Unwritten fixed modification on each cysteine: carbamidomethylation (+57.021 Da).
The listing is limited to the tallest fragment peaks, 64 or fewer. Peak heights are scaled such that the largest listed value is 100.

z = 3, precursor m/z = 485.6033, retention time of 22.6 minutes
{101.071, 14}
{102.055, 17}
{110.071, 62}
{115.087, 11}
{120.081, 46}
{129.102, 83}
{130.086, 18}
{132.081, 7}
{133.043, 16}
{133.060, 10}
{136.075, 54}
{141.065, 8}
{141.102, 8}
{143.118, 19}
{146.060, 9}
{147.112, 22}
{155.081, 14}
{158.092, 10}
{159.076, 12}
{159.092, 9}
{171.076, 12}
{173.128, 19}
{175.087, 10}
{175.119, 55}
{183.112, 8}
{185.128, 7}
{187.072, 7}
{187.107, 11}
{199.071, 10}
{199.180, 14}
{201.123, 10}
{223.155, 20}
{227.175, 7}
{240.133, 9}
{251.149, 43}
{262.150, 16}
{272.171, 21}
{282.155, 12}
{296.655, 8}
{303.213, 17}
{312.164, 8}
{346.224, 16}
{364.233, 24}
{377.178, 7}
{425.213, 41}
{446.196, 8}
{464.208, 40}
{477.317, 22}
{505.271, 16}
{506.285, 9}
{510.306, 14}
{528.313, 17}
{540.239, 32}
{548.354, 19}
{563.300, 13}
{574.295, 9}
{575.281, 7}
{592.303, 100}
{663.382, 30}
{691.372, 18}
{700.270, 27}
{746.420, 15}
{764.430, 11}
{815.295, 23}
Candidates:
- HLILADTVSSDRK - secure
Chemical formula: C62H107N19O21
Theoretical neutral mass: 1453.7889 Da
Precursor error: -0.6 ppm
Matched intensity: 44%
Bond coverage: 10 of 12
Observed mass: 1453.788 Da
Interpreted peaks:
{101.071, 14} ?
{102.055, 17} ?
{110.071, 62} immonium H
{115.087, 11} ?
{120.081, 46} ?
{129.102, 83} y1-H2O
{130.086, 18} y1-NH3
{132.081, 7} ?
{133.043, 16} ?
{133.060, 10} ?
{136.075, 54} ?
{141.065, 8} ?
{141.102, 8} ?
{143.118, 19} ?
{146.060, 9} ?
{147.112, 22} y1
{155.081, 14} ?
{158.092, 10} ?
{159.076, 12} ?
{159.092, 9} ?
{171.076, 12} ?
{173.128, 19} ?
{175.087, 10} ?
{175.119, 55} ?
{183.112, 8} ?
{185.128, 7} ?
{187.072, 7} ?
{187.107, 11} ?
{199.071, 10} ?
{199.180, 14} ?
{201.123, 10} ?
{223.155, 20} a2
{227.175, 7} ?
{240.133, 9} ?
{251.149, 43} b2
{262.150, 16} ?
{272.171, 21} ?
{282.155, 12} ?
{296.655, 8} y5++
{303.213, 17} y2
{312.164, 8} ?
{346.224, 16} b3-H2O
{364.233, 24} b3
{377.178, 7} ?
{425.213, 41} ?
{446.196, 8} internal SSDR
{464.208, 40} ?
{477.317, 22} b4
{505.271, 16} y4
{506.285, 9} ?
{510.306, 14} ?
{528.313, 17} ?
{540.239, 32} ?
{548.354, 19} b5
{563.300, 13} ?
{574.295, 9} y5-H2O
{575.281, 7} y5-NH3
{592.303, 100} y5
{663.382, 30} b6
{691.372, 18} y6
{700.270, 27} ?
{746.420, 15} b7-H2O
{764.430, 11} b7
{815.295, 23} ?

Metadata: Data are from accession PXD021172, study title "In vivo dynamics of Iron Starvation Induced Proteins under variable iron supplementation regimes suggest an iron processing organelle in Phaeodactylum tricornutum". Taxonomy: Phaeodactylum tricornutum. Recorded for this sample: material: cells. The sample was digested using trypsin. For these measurements the instrument was Q Exactive Plus.